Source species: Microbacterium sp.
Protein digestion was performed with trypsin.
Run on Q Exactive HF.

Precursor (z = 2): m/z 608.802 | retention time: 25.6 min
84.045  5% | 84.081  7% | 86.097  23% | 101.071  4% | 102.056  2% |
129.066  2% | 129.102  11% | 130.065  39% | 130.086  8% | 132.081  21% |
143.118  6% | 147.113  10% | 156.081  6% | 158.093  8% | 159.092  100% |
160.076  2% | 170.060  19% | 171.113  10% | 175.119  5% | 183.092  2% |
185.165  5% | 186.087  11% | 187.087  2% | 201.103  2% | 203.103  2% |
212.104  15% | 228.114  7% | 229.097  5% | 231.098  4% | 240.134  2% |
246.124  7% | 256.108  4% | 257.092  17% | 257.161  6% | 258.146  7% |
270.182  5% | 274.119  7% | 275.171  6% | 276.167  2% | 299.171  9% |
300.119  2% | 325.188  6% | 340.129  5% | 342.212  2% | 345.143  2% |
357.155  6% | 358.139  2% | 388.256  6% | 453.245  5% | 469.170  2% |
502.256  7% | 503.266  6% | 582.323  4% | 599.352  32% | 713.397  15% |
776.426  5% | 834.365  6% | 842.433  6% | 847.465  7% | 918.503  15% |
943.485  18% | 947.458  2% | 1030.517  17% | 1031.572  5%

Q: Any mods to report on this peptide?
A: No, there is none to report.

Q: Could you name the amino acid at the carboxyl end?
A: K = lysine.

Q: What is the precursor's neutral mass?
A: The neutral mass is 1215.589 Da, from (m/z − 1.00728) × 2.

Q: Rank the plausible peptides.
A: WSTENPNLQK (99%)

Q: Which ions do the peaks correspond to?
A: [(147.113, "y1"), (275.171, "y2"), (388.256, "y3"), (599.352, "y5"), (713.397, "y6"), (842.433, "y7"), (943.485, "y8"), (1030.517, "y9"), (274.119, "b2"), (129.102, "y1-H2O"), (130.086, "y1-NH3"), (257.161, "y2-H2O"), (258.146, "y2-NH3"), (582.323, "y5-NH3"), (256.108, "b2-H2O"), (357.155, "b3-H2O"), (246.124, "a2"), (203.103, "int. TE-CO"), (212.104, "int. NP"), (231.098, "int. TE"), (325.188, "int. PNL"), (345.143, "int. TEN"), (453.245, "int. PNLQ"), (84.045, "E-H2O immonium"), (84.081, "K-NH3 immonium"), (86.097, "L/I immonium"), (101.071, "Q immonium"), (102.056, "E immonium"), (159.092, "W immonium")]
Probable second peptide in the scan: NAIAASTAVTAAR (2+, m/z 608.84): y1 175.119, b2 186.087, b3 299.171, y8 776.426, y9 847.465, y10 918.503